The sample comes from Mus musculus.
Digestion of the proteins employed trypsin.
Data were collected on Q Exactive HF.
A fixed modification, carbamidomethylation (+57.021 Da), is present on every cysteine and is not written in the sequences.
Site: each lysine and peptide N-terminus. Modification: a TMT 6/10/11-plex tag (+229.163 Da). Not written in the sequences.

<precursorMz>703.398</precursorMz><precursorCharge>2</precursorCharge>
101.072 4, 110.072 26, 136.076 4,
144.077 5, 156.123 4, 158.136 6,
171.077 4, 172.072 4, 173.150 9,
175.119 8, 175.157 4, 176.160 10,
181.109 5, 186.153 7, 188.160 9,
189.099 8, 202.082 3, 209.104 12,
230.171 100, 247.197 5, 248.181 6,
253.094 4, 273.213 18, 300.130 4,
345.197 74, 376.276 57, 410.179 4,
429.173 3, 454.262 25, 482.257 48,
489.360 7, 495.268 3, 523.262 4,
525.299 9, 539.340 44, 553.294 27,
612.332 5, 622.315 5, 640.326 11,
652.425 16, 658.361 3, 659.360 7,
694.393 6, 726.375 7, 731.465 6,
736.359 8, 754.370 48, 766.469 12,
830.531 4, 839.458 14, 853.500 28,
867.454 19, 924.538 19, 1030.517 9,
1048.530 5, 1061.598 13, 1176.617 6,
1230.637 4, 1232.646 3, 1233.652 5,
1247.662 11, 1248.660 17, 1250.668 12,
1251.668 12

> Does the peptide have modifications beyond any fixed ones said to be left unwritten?
No reportable modification.

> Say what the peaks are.
110.072 [imm H] | 136.076 [imm Y] | 181.109 [internal-HA-CO] | 202.082 [internal-SN] | 209.104 [internal-HA] | 230.171 [whole tag] | 345.197 [b1] | 376.276 [y1] | 410.179 [internal-HASN] | 454.262 [a2] | 482.257 [b2] | 525.299 [a3] | 539.340 [y2] | 553.294 [b3] | 612.332 [a4] | 622.315 [b4-H2O] | 640.326 [b4] | 652.425 [y3] | 694.393 [precursor-H2O++] | 726.375 [a5] | 736.359 [b5-H2O] | 754.370 [b5] | 766.469 [y4] | 839.458 [a6] | 853.500 [y5] | 867.454 [b6] | 924.538 [y6] | 1030.517 [b7] | 1061.598 [y7]

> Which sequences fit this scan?
DHASNIYK, probability 99%